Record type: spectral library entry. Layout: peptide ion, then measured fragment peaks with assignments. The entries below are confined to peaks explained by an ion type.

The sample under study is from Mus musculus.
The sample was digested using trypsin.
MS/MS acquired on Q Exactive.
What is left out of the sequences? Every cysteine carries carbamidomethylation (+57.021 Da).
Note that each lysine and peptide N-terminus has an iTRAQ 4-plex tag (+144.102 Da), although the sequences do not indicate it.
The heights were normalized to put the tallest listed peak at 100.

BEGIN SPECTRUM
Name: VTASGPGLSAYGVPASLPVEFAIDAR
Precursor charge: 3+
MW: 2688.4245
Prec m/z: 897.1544
mz  I  annotation
120.081  72.9  imm. F
136.076  62.9  imm. Y
145.109  51.9  tag ion
158.092  14.3  y1-NH3
175.119  100.0  y1
238.118  26.9  int. PAS-H2O
244.178  13.7  b1
246.156  82.3  y2
256.129  27.4  int. PAS
317.230  22.3  a2
326.170  13.7  int. PVE
345.225  87.1  b2
361.184  10.2  y3
416.261  27.3  b3
485.283  28.9  b4-H2O
503.294  22.5  b4
542.306  17.6  b5-H2O
544.276  11.1  int. PVEFA
560.316  38.4  b5
692.369  10.3  y6
714.391  62.2  b7
799.481  14.2  a8
827.479  23.2  b8
914.506  14.8  b9
967.533  16.3  b10-H2O
985.545  13.2  b10
1017.537  60.6  y9
1205.627  15.8  b12
1385.745  56.9  y13
END SPECTRUM
Posterior probability: 90%